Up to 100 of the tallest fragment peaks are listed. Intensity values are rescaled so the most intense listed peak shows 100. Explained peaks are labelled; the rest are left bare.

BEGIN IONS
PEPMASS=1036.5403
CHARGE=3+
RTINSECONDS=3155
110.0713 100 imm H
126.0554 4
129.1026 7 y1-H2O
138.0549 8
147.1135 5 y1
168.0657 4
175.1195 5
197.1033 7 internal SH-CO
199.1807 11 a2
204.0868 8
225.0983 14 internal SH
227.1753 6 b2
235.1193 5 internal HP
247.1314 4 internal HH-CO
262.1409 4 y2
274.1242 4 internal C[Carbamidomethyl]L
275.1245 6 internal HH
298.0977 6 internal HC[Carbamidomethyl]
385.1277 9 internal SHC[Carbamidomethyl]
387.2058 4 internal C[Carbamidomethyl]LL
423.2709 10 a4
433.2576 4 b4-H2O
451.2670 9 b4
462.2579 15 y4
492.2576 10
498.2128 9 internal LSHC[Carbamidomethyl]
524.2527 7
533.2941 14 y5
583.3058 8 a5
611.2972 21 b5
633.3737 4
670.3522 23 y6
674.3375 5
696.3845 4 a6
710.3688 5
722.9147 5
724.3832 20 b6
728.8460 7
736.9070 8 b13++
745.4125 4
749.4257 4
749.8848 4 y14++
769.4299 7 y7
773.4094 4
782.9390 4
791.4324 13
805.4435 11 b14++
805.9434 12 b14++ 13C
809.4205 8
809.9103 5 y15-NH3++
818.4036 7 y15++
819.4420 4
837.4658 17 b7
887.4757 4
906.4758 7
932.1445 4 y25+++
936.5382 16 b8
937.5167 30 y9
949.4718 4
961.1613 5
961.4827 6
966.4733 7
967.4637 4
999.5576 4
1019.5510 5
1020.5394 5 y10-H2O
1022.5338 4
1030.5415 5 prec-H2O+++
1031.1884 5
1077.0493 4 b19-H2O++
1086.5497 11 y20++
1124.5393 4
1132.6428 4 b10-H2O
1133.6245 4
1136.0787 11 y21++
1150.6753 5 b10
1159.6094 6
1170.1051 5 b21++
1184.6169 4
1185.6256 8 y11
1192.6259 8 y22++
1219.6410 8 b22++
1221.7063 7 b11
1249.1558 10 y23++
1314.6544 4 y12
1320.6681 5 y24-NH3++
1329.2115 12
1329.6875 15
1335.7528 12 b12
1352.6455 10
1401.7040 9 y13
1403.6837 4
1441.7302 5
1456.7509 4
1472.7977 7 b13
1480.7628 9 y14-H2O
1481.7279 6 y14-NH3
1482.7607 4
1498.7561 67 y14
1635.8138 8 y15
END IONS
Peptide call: LLSHC[Carbamidomethyl]LLVTLANHHPSEFTPAVHASLDK
Confidence in the match: 99%
Next best: none found
Mods: carbamidomethylation on C5 | Chemical formula: C139H219N39O40S | Monoisotopic mass: 3106.6022 Da | Cleavages seen: 22 of 27 | Neutral mass: 3106.599 Da | Order not shown by the fragments: T9-L10, F18-T19, P20-A21, S25-L26

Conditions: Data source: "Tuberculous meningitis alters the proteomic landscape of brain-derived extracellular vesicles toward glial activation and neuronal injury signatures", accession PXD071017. Sample from Oryctolagus cuniculus. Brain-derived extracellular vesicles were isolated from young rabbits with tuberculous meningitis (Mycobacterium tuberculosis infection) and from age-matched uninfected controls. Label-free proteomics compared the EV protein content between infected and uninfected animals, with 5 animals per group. The sample: material: brain-derived extracellular vesicles. The protease here was trypsin. Spectra were acquired on Orbitrap Exploris 240.